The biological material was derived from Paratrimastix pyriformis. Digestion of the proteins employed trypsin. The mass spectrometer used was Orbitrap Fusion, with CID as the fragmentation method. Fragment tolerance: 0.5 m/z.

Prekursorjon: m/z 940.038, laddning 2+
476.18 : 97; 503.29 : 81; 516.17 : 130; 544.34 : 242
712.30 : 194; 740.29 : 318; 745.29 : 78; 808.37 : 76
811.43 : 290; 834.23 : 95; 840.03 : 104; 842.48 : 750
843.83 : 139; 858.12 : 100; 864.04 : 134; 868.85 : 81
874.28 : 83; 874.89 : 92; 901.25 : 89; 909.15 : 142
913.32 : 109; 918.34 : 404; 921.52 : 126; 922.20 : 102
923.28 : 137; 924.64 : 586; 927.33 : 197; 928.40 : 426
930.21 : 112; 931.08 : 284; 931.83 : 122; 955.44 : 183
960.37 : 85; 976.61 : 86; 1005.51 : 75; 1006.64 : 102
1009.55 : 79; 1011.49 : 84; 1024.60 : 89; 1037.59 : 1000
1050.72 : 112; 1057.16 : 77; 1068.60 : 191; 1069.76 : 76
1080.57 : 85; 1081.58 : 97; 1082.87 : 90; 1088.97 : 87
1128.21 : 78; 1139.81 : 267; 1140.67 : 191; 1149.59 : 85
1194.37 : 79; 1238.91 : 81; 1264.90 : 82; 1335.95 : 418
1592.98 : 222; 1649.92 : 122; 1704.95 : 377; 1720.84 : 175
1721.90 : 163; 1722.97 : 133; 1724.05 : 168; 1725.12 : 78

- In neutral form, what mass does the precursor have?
  1878.061 Da, calculated as (m/z − 1.00728) × 2.

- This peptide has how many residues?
  Residue count: 15.

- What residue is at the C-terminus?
  Arginine [R].

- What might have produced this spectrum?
  1) [+229.1629]-GPC[+57.0215]PVALIPQTLLDR: very high

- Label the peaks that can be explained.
  y6 745.29
y7 842.48
y8 955.44
y9 1068.60
y10 1139.81
y11 1238.91
y12 1335.95
y14 1592.98
b3 544.34
b5 740.29
b6 811.43
b7 924.64
b8 1037.59
b14 1704.95
y9-18 1050.72
a5 712.30
a8 1009.55
y4 or a3 516.17
precursor-18(2+) 931.08
precursor-17(2+) 931.83
y9 iso1 1069.76
y10 iso1 1140.67

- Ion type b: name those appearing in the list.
  b3, b5, b6, b7, b8 and b14.

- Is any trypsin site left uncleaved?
  None.

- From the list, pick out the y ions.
  y6, y7, y8, y9, y10, y11, y12 and y14.